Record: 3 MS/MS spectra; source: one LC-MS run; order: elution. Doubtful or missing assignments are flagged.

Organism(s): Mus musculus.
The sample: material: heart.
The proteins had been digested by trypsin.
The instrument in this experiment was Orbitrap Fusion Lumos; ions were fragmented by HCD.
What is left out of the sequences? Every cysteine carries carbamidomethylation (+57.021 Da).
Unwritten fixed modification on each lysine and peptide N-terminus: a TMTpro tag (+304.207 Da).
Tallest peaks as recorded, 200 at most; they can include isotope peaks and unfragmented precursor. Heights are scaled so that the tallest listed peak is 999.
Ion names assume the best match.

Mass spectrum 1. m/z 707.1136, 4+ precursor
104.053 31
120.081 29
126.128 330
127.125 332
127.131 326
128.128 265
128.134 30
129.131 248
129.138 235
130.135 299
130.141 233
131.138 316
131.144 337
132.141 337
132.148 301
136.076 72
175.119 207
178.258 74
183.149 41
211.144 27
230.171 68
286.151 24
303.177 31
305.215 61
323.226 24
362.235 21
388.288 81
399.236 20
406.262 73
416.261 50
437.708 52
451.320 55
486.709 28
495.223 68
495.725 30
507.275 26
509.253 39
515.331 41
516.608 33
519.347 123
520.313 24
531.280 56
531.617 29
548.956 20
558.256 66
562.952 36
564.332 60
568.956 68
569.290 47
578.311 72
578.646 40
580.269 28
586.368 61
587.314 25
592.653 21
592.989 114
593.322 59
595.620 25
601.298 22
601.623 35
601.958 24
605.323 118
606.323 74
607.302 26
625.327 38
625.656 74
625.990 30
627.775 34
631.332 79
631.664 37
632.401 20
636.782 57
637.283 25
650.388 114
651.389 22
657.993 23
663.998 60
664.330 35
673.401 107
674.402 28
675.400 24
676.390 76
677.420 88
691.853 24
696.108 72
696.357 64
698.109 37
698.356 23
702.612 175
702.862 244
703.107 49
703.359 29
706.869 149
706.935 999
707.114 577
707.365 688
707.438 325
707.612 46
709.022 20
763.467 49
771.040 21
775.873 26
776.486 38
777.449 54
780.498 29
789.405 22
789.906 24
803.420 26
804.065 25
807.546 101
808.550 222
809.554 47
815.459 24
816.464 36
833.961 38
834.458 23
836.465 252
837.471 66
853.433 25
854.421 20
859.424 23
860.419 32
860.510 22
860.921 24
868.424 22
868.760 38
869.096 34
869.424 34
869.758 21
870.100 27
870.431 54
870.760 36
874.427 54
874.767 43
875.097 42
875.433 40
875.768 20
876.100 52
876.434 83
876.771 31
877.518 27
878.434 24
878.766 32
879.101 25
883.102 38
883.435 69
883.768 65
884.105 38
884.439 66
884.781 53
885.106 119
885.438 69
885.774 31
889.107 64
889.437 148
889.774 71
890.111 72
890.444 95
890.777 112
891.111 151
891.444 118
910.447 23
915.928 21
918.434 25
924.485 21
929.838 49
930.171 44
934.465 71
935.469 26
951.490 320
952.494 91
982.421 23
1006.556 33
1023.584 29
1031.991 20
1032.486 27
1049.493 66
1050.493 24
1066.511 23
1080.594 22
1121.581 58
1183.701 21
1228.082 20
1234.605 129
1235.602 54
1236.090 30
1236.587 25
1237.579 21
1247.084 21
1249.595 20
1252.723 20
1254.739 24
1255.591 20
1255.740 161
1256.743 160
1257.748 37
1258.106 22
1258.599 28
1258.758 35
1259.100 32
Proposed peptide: no confident match

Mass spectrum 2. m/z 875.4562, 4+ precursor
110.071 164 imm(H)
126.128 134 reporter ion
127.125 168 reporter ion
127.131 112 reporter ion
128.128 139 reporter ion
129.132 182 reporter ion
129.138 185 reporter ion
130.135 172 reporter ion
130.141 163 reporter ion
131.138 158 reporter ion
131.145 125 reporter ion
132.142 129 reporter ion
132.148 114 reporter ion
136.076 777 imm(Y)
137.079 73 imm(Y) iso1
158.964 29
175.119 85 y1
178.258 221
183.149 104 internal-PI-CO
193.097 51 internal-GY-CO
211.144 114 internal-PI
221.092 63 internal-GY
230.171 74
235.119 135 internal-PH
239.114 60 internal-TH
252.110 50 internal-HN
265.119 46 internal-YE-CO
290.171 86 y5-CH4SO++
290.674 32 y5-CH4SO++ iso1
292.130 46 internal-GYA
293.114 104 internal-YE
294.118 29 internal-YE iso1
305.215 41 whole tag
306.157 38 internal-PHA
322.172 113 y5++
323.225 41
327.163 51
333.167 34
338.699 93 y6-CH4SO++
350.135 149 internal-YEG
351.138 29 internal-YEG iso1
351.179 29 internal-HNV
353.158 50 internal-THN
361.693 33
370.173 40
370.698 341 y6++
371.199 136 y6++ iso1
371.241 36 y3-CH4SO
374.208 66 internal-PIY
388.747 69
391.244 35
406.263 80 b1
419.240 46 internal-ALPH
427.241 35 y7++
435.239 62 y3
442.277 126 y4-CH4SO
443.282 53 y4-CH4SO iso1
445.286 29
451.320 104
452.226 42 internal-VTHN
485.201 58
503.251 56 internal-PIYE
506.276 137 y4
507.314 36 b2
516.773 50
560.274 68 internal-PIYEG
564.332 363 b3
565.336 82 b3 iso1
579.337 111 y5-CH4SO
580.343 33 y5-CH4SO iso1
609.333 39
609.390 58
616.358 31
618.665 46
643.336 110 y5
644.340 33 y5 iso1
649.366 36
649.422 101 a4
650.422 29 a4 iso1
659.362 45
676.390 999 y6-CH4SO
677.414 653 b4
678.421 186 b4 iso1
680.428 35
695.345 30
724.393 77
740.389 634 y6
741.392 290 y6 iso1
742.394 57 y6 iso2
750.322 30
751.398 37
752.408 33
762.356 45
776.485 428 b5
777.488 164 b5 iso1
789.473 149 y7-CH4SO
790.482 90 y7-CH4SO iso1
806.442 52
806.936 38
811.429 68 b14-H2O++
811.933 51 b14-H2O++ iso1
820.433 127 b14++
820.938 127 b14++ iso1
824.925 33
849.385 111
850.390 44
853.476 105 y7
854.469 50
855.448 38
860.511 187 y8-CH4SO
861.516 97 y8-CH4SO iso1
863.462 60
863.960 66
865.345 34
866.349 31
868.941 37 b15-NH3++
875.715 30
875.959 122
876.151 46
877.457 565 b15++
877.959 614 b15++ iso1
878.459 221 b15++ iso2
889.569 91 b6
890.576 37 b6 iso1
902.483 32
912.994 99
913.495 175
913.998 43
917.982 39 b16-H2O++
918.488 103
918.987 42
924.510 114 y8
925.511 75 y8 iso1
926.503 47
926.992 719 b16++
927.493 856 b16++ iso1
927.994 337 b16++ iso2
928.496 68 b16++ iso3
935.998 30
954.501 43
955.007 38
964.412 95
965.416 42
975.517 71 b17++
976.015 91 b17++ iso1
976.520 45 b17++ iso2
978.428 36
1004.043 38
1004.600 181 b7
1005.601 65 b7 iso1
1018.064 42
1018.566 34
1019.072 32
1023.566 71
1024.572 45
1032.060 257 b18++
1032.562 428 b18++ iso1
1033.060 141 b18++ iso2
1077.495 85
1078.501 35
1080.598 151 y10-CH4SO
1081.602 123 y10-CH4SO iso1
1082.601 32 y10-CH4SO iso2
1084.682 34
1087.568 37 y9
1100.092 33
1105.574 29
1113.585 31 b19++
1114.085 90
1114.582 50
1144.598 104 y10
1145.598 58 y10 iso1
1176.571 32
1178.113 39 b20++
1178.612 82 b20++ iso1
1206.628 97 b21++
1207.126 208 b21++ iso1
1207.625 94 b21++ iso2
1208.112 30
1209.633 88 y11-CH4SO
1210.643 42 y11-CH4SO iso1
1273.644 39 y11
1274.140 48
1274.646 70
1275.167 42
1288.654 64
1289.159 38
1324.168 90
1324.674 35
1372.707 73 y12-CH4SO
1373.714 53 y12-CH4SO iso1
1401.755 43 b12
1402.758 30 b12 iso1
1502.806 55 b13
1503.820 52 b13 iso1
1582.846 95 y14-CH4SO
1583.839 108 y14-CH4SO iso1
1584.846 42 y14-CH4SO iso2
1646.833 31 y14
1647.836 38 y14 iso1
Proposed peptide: TTGIVLDSGD[Dehydrated]GVTHNVPIYEGYALPHAIM[Oxidation]R
Conf.: uncertain, 50%
Alternative assignments: TTGIVLDS[Dehydrated]GDGVTHNVPIYEGYALPHAIM[Oxidation]R (outside chance, 25%); TTGIVLDSGDGVT[Dehydrated]HNVPIYEGYALPHAIM[Oxidation]R (outside chance, 10%); anything else (outside chance, 15%)

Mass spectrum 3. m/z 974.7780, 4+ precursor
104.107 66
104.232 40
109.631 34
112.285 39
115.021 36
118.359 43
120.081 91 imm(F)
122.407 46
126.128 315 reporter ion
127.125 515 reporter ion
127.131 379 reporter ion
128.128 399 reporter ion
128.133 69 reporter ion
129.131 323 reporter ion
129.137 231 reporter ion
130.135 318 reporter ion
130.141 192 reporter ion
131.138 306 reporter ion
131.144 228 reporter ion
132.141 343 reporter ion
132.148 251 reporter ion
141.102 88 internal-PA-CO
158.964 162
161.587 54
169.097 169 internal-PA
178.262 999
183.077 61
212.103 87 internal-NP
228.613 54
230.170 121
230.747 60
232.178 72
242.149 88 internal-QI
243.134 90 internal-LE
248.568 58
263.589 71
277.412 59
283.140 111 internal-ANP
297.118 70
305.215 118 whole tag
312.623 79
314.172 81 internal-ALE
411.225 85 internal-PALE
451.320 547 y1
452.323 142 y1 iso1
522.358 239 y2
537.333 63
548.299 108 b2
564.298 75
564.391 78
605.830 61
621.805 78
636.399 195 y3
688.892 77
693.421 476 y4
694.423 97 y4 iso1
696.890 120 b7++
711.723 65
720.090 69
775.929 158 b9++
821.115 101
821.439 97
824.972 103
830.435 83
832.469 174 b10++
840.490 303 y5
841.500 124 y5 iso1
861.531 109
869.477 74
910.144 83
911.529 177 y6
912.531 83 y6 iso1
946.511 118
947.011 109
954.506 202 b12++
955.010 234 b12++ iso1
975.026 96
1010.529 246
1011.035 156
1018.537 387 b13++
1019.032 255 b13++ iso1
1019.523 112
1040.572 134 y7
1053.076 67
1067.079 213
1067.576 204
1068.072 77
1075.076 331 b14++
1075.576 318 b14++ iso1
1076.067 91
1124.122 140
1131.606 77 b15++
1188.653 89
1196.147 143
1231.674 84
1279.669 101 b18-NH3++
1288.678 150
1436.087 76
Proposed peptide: ENP[Oxidation]NANKGTLEDQIIQANPALEAFGNAK
Conf.: uncertain, 45%
Alternative assignments: anything else (uncertain, 55%)